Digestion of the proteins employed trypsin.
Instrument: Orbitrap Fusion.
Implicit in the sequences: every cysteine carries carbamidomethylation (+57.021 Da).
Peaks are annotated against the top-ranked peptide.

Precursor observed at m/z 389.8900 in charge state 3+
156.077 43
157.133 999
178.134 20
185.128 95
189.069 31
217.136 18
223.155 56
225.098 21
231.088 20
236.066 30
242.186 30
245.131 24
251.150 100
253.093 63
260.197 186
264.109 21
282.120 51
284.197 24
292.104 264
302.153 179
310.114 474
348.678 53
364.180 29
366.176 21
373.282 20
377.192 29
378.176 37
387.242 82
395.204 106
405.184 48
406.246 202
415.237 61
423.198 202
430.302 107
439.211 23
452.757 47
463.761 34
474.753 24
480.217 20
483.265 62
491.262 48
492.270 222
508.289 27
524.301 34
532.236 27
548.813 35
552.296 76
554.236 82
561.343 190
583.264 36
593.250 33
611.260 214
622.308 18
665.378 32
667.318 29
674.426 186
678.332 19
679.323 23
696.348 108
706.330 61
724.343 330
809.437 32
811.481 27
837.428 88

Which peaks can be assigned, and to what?
- y2, 260.197
- y3, 373.282
- y4, 430.302
- y5, 561.343
- y6, 674.426
- y7, 811.481
- y7^2, 406.246
- y8^2, 463.761
- y9^2, 492.270
- y10^2, 548.813
- b2, 185.128
- y2-H2O, 242.186
- y9-H2O^2, 483.265
- a2, 157.133
- int(GLI), 284.197
- int(LMG), 302.153
- int(GDH), 310.114
- int(DHL), 366.176
- int(LMGL), 415.237
- int(IGDH), 423.198
- int(HLMG), 439.211

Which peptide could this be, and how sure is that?
AIGDHLMGLIK
Certainty: very high, 99%

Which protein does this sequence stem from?
DNA (cytosine-5-)-methyltransferase (SPO1049, Q5LUK5, Ruegeria pomeroyi), residues 356 to 366.